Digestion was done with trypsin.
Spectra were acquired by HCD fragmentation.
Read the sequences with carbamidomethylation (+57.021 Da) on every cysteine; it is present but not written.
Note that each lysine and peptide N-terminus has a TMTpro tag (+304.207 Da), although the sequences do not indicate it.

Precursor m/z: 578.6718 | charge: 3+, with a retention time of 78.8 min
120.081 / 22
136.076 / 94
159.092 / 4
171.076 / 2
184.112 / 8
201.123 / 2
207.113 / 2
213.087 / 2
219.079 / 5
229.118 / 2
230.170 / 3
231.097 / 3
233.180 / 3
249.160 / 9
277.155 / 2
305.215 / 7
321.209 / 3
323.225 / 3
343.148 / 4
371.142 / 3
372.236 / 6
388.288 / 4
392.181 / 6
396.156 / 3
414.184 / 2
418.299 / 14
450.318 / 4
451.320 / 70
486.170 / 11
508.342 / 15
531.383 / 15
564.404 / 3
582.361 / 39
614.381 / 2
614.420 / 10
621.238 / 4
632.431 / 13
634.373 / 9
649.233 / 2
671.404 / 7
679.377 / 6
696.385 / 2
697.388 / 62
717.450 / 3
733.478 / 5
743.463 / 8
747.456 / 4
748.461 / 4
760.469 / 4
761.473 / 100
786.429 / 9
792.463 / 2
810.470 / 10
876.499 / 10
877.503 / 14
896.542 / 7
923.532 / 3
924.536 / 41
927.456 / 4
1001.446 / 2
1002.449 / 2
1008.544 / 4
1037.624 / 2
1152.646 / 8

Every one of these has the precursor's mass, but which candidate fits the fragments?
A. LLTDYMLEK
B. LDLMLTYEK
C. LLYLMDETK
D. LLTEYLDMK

It is D, LLTEYLDMK.

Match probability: 0.99
Ions assigned:
136.08: imm(Y)
201.12: LD-CO internal
213.09: TE-H2O internal
229.12: LD internal
231.10: TE internal
249.16: YL-CO internal
277.16: YL internal
305.22: cleaved tag
392.18: YLD internal
418.30: b1
451.32: y1
531.38: b2
582.36: y2
614.42: b3-H2O
632.43: b3
679.38: y3-H2O
697.39: y3
733.48: a4
743.46: b4-H2O
761.47: b4
792.46: y4-H2O
810.47: y4
896.54: a5
924.54: b5
1037.62: b6
1152.65: b7